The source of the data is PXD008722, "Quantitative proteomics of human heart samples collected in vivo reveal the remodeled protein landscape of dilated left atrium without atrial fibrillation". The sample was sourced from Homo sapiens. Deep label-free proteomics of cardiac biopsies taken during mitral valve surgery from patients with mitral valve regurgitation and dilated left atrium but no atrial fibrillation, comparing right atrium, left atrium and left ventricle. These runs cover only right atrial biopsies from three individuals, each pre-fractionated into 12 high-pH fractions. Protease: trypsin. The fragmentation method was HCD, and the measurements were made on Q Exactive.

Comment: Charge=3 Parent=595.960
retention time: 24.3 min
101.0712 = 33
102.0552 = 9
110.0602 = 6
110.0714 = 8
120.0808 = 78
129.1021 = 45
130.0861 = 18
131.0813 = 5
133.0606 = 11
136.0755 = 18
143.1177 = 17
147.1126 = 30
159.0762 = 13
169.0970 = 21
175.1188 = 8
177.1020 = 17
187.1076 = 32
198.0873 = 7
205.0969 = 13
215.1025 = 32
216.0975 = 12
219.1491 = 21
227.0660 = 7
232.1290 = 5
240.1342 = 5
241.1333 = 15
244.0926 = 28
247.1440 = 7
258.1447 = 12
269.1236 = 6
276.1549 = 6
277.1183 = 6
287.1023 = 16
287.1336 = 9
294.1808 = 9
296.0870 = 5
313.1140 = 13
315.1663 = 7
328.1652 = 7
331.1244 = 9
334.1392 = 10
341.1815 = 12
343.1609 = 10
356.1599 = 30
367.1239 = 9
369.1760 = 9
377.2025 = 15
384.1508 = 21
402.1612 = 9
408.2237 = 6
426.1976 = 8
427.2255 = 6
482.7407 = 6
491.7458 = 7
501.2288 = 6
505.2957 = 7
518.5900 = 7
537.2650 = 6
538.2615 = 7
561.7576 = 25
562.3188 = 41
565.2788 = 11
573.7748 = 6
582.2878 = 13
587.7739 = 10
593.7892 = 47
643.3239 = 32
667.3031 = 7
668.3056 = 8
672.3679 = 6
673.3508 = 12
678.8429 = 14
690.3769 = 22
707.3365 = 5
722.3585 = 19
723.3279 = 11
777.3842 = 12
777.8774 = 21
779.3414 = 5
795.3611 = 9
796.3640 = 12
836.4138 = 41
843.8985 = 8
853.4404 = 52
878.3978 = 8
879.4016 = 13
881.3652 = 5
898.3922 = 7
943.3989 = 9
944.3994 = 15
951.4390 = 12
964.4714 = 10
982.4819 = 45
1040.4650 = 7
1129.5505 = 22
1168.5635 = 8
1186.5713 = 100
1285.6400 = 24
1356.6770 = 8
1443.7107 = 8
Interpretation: VDQSAVGFEYQGKTEK (99%)
Molecular formula: C78H120N20O28 | Calculated mass: 1784.8581 Da | Organism: Homo sapiens | Measured neutral mass: 1784.858 Da
Fragment assignments: 101.0712 is immonium Q | 102.0552 is immonium E | 120.0808 is immonium F | 129.1021 is y1-18 | 130.0861 is y1-17 | 131.0813 is int(SA-28) | 136.0755 is immonium Y | 147.1126 is y1 | 159.0762 is int(SA) | 177.1020 is int(GF-28) | 187.1076 is a2 | 198.0873 is int(QS-18) | 205.0969 is int(GF) | 215.1025 is b2 | 216.0975 is int(QS) | 244.0926 is int(DQ) | 258.1447 is y2-18 | 269.1236 is int(QSA-18) | 276.1549 is y2 | 277.1183 is int(FE) | 287.1336 is int(QSA) | 313.1140 is int(DQS-18) | 315.1663 is a3 | 331.1244 is int(DQS) | 334.1392 is int(GFE) | 343.1609 is b3 | 377.2025 is y3 | 402.1612 is int(DQSA) | 427.2255 is y7(2+) | 482.7407 is y8-18(2+) | 491.7458 is y8(2+) | 501.2288 is b5 | 505.2957 is y4 | 562.3188 is y5 | 565.2788 is y9(2+) | 582.2878 is b6-18 | 593.7892 is y10(2+) | 643.3239 is y11(2+) | 672.3679 is y6-18 | 673.3508 is y6-17 | 678.8429 is y12(2+) | 690.3769 is y6 | 722.3585 is y13(2+) | 777.3842 is y14-18(2+) | 777.8774 is y14-17(2+) | 836.4138 is y7-17 | 843.8985 is y15(2+) | 853.4404 is y7 | 964.4714 is y8-18 | 982.4819 is y8 | 1129.5505 is y9 | 1168.5635 is y10-18 | 1186.5713 is y10 | 1285.6400 is y11 | 1356.6770 is y12 | 1443.7107 is y13